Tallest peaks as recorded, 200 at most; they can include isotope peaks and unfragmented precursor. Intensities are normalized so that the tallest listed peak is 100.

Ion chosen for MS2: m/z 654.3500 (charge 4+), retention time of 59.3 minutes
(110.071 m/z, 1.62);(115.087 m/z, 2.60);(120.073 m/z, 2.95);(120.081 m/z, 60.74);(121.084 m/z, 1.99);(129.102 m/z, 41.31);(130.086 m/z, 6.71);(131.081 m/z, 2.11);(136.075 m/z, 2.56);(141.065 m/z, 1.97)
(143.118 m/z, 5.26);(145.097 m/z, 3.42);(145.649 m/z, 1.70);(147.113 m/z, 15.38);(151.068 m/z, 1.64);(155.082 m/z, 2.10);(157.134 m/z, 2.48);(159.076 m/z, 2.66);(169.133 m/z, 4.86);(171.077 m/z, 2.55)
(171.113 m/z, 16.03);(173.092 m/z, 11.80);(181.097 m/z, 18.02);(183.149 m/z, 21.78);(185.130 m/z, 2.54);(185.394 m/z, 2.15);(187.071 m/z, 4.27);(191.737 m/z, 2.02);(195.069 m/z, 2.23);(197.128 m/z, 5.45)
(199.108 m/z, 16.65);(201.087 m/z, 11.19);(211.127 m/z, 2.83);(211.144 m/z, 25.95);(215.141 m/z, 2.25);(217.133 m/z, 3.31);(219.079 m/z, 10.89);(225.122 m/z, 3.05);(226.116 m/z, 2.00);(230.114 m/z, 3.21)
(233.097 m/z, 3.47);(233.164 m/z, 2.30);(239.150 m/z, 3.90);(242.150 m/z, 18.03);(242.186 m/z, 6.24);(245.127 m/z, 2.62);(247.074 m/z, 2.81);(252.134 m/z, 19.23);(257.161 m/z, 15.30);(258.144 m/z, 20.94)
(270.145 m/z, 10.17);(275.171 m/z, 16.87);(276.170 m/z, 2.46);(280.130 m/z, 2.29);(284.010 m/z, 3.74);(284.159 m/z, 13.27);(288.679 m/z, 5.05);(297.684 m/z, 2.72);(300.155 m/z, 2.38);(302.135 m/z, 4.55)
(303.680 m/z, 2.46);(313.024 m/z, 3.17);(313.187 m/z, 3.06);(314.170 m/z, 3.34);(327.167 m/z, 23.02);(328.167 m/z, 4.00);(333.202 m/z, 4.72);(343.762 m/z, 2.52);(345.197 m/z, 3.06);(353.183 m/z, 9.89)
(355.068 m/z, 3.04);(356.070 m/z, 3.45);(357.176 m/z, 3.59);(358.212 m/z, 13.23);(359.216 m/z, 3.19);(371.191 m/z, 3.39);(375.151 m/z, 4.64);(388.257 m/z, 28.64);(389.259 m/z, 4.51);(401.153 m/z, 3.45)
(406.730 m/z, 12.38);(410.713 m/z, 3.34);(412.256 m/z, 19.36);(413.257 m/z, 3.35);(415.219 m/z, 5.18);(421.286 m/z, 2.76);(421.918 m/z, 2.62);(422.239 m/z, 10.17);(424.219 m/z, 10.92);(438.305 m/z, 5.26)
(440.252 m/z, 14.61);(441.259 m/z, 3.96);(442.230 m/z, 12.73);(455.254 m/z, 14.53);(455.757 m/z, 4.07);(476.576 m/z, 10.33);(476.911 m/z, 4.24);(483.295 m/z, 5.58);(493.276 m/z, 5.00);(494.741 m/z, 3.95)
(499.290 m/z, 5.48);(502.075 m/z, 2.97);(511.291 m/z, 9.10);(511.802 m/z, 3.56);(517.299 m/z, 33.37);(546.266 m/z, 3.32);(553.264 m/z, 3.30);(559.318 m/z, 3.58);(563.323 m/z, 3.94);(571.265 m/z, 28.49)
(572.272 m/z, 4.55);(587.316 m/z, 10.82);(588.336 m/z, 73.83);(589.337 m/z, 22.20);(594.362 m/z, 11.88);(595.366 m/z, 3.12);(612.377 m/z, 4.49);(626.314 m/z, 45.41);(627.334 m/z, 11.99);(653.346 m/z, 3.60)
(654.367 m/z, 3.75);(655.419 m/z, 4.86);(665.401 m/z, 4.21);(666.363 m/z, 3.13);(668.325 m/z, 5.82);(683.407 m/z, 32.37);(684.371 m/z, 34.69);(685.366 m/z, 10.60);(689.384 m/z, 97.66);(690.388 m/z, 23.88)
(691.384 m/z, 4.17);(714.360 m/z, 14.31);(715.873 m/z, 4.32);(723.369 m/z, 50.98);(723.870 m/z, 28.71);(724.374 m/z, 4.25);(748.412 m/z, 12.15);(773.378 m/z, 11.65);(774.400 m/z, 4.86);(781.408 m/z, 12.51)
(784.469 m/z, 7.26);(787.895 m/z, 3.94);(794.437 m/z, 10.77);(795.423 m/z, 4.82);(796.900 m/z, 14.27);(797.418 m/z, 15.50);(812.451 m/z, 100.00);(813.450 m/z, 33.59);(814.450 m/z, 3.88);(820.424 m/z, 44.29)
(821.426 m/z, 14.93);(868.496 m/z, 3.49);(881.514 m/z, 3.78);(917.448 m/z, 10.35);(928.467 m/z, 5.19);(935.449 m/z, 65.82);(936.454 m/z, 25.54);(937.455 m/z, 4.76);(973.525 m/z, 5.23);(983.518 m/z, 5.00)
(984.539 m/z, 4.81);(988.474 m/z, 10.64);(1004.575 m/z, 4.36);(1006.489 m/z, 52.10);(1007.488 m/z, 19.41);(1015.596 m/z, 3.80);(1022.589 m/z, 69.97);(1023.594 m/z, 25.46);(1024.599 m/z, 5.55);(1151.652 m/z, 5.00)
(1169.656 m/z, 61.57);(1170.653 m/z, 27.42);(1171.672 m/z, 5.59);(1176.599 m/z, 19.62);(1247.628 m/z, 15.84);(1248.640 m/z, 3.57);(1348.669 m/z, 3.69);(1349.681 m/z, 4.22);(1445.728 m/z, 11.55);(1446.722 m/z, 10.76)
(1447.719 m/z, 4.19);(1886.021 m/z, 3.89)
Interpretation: KLPVSSAQ[+0.9840]PLFPTAGLADMTAELQK
Match confidence: 0.99
Competing matches: none close
Calculated monoisotopic mass: 2613.3724 Da; Matched intensity: 79%; Backbone bonds with an ion: 21 of 24; Measured neutral mass: 2613.371 Da
Assigned peaks: 147.11 y_1+; 275.17 y_2+; 388.26 y_3+; 517.30 y_4+; 588.34 y_5+; 689.38 y_6+; 345.20 y_6++; 820.42 y_7+; 410.71 y_7++; 935.45 y_8+; 1006.49 y_9+; 1176.60 y_11+; 1247.63 y_12+; 1348.67 y_13+; 1445.73 y_14+; 723.37 y_14++; 796.90 y_15++; 242.19 b_2+; 438.31 b_4+; 612.38 b_6+; 683.41 b_7+; 812.45 b_8+; 406.73 b_8++; 455.25 b_9++; 1022.59 b_10+; 511.80 b_10++; 1169.66 b_11+; 748.41 b_15++; 129.10 y_1-H2O+; 130.09 y_1-NH3+; 257.16 y_2-H2O+; 258.14 y_2-NH3+; 499.29 y_4-H2O+; 917.45 y_8-H2O+; 988.47 y_9-H2O+; 494.74 y_9-H2O++; 714.36 y_14-H2O++; 787.90 y_15-H2O++; 421.29 b_4-NH3+; 211.14 b_4-NH3++; 594.36 b_6-H2O+; 297.68 b_6-H2O++; 665.40 b_7-H2O+; 333.20 b_7-H2O++; 794.44 b_8-H2O+; 795.42 b_8-NH3+; 1004.58 b_10-H2O+; 1151.65 b_11-H2O+; 131.08 internal SA-CO; 141.07 internal SA-H2O; 143.12 internal GL-CO; 145.10 internal TA-CO; 155.08 internal TA-H2O; 157.13 internal LA-CO; 159.08 internal SA; 169.13 internal PV-CO; 171.11 internal GL; 173.09 internal TA; 181.10 internal PT-H2O; 185.13 internal LA; 187.07 internal AD; 197.13 internal PV; 199.11 internal PT; 201.09 internal AQ[+0.9840]; 217.13 internal FP-CO; 219.08 internal DM-CO; 230.11 internal TAG; 233.10 internal MT; 242.15 internal LQ; 245.13 internal FP; 247.07 internal DM; 252.13 internal PTA-H2O; 270.15 internal PTA; 284.16 internal PVS; 300.16 internal LAD; 302.14 internal TAE; 313.19 internal AGLA; 314.17 internal AEL; 327.17 internal PTAG; 353.18 internal ELQ-H2O; 357.18 internal GLAD; 358.21 internal PLF; 371.19 internal ELQ; 375.15 internal SSAQ[+0.9840]; 415.22 internal TAEL; 440.25 internal PTAGL; 442.23 internal AELQ; 511.29 internal PTAGLA; 120.08 imm(F); 121.08 imm(F) isotope; 328.17 internal PTAG isotope; 359.22 internal PLF isotope; 389.26 y_3+ isotope; 441.26 internal PTAGL isotope; 455.76 b_9++ isotope; 589.34 y_5+ isotope; 595.37 b_6-H2O+ isotope; 690.39 y_6+ isotope; 723.87 y_14++ isotope; 724.37 y_14++ 2nd isotope; 813.45 b_8+ isotope; 814.45 b_8+ 2nd isotope; 821.43 y_7+ isotope; 936.45 y_8+ isotope; 937.46 y_8+ 2nd isotope; 1007.49 y_9+ isotope; 1023.59 b_10+ isotope; 1024.60 b_10+ 2nd isotope; 1170.65 b_11+ isotope; 1248.64 y_12+ isotope; 1349.68 y_13+ isotope; 1446.72 y_14+ isotope; 1447.72 y_14+ 2nd isotope

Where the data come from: Organism of origin: Homo sapiens. Proteolysis: trypsin. Fragmentation technique: HCD.